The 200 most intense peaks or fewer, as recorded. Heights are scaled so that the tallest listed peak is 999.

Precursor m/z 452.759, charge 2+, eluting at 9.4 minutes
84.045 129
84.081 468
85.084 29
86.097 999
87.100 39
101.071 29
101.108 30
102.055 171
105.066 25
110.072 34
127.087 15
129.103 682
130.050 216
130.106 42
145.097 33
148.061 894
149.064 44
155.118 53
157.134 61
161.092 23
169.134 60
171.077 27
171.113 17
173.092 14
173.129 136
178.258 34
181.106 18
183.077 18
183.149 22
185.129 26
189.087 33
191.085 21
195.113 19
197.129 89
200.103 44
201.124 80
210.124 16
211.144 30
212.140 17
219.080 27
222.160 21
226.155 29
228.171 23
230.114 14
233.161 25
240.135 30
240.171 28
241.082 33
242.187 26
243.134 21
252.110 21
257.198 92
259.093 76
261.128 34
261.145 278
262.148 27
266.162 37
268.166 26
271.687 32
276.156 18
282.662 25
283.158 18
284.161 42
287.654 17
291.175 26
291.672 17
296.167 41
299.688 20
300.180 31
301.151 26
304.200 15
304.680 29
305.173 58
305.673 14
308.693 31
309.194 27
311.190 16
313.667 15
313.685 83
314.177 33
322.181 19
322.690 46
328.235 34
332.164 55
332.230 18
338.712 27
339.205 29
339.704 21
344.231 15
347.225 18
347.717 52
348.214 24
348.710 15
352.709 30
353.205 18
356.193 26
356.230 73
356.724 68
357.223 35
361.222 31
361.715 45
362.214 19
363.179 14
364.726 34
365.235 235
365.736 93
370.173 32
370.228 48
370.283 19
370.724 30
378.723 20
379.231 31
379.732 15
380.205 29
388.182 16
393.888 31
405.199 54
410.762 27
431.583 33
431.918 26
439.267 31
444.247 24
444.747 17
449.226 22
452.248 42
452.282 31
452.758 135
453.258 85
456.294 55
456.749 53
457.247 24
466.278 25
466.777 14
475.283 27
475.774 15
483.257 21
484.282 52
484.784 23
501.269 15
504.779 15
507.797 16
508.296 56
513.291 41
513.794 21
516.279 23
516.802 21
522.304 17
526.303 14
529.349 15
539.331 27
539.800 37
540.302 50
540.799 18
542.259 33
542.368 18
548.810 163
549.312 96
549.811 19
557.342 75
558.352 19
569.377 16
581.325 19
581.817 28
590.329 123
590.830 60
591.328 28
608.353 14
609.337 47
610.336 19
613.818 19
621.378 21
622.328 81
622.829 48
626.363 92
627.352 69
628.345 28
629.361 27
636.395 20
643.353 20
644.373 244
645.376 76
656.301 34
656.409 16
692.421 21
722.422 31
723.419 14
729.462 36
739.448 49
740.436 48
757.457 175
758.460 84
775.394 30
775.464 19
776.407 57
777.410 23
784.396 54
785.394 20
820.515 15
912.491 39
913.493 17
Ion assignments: 86.097 -> imm. L/I, 148.061 -> y1, 84.081 -> imm. K-17, 261.145 -> y2, 644.373 -> b6, 130.050 -> y1-18, 757.457 -> b7, 102.055 -> imm. E, 173.129 -> SL-28 internal, 452.758 -> precursor^2+, 84.045 -> imm. E-18, 257.198 -> b2, 626.363 -> b6-18, 453.258 -> precursor^2+ isotope, 758.460 -> b7 isotope, 313.685 -> b6-18^2+, 201.124 -> SL internal, 645.376 -> b6 isotope, 557.342 -> b5, 627.352 -> b6-17, 456.294 -> b4, 739.448 -> b7-18, 370.228 -> b7-18^2+, 740.436 -> b7-17, 322.690 -> b6^2+, 200.103 -> AQ internal, 149.064 -> y1 isotope, 87.100 -> imm. L/I isotope, 729.462 -> a7, 328.235 -> b3, 314.177 -> b6-17^2+, 189.087 -> TS internal, 379.231 -> b7^2+, 439.267 -> b4-17, 101.108 -> a1, 101.071 -> imm. Q, 85.084 -> imm. K-17 isotope, 240.171 -> b2-17, 171.077 -> TS-18 internal, 262.148 -> y2 isotope, 539.331 -> b5-18, 301.151 -> AQT internal, 444.247 -> precursor-17^2+, 161.092 -> TS-28 internal, 449.226 -> y4, 243.134 -> y2-18, 444.747 -> precursor-17^2+ isotope, 388.182 -> AQTS internal, 379.732 -> b7^2+ isotope, 529.349 -> a5, 230.114 -> QT internal
Interpretation: KKAQTSLE
How sure: 0.99
Chemical formula: C38H69N11O14
Monoisotopic mass: 903.5025 Da
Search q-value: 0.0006
Protein: Thyroid transcription factor 1-associated protein 26 (CCDC59, Q9P031)
Position in protein: 75-82
Organism: Homo sapiens
Stretches of unproven order: none

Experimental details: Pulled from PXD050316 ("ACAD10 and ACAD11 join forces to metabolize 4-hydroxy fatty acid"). Species sampled: Homo sapiens. Conditions of this sample: material: cell lysate affinity pull-down; extract: anti-HA pull-down. Enzyme used for proteolysis: Glu-C. Which instrument and fragmentation? Orbitrap Fusion Lumos and HCD.